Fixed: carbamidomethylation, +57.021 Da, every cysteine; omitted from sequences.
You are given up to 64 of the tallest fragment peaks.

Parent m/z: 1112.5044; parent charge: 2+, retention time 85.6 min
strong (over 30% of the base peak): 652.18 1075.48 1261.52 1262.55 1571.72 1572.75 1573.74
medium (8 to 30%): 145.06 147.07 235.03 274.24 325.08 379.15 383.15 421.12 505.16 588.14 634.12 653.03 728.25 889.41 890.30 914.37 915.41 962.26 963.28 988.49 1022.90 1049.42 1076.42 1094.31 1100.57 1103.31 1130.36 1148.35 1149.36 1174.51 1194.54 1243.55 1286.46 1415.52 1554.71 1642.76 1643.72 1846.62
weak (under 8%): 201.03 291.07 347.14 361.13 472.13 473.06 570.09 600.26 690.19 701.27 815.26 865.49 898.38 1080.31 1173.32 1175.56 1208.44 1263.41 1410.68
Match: M[+15.9949]SGECAPNVSVSVSTSHTTISG
Assignment confidence: 90%
Could also be: none in contention
Mods: oxidation on M1
Molecular formula: C88H146N26O37S2
Calculated monoisotopic mass: 2222.9784 Da
Explained intensity: 41%
Backbone bonds with an ion: 7 of 21
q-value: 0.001
From protein: Keratin, type II cytoskeletal 1 (KRT1, P04264)
Protein positions: 493-514
Organism: Homo sapiens
Stretches of unproven order: M1-S2, G3-E4, C5-A6, P7-V9, S12-S21
Ions assigned:
| m/z | ion |
|---|---|
| 145.06 | y2-H2O |
| 235.03 | b2 |
| 421.12 | b4 |
| 588.14 | y12 2+ |
| 634.12 | b6-H2O |
| 652.18 | b6 |
| 653.03 | b6 13C |
| 962.26 | b9 |
| 963.28 | b9 13C |
| 1049.42 | b10 |
| 1075.48 | b21 2+ |
| 1076.42 | y11 |
| 1103.31 | precursor-H2O 2+ |
| 1130.36 | b11-H2O |
| 1148.35 | b11 |
| 1262.55 | y13 |
| 1263.41 | y13 13C |
| 1554.71 | y16-H2O |
| 1572.75 | y16 |
| 1573.74 | y16 13C |

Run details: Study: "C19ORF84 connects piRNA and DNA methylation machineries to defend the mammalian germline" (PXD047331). Sample origin: Mus musculus. Cleavage enzyme: trypsin. Instrument used: Orbitrap Fusion Lumos. Fragmentation used: HCD. Fragments were measured at unit resolution, so match them within 0.5 m/z.